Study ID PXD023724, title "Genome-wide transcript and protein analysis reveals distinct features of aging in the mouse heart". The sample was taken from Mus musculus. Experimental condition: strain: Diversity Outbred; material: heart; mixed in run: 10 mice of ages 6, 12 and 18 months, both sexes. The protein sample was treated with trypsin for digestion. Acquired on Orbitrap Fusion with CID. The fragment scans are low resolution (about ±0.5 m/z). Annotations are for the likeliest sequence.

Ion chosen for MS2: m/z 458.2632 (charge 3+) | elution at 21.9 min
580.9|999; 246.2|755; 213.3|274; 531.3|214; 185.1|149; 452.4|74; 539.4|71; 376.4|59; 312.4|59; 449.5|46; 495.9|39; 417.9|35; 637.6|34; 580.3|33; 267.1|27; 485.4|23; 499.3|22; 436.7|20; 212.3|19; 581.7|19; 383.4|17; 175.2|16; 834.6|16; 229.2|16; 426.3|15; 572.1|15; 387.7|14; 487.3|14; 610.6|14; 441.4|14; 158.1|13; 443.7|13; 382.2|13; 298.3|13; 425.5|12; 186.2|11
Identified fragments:
376.4: y1
539.4: y2
495.9: y6^2
531.3: y7^2
580.9: y8^2
637.6: y9^2
213.3: b2
312.4: b3
834.6: b8
417.9: b8^2
499.3: b9^2
185.1: a2
452.4: p-18^3
Proposed peptide: VLVAQHDAYK(tmt) 0.99
Monoisotopic mass: 1371.7713 Da | Cleavages seen: 6 of 9 | Source protein: Electron transfer flavoprotein subunit alpha, mitochondrial (Etfa, Q99LC5) | Protein positions: 76-85 | Organism: Mus musculus | Order not fixed by the main ion series: Q5-A8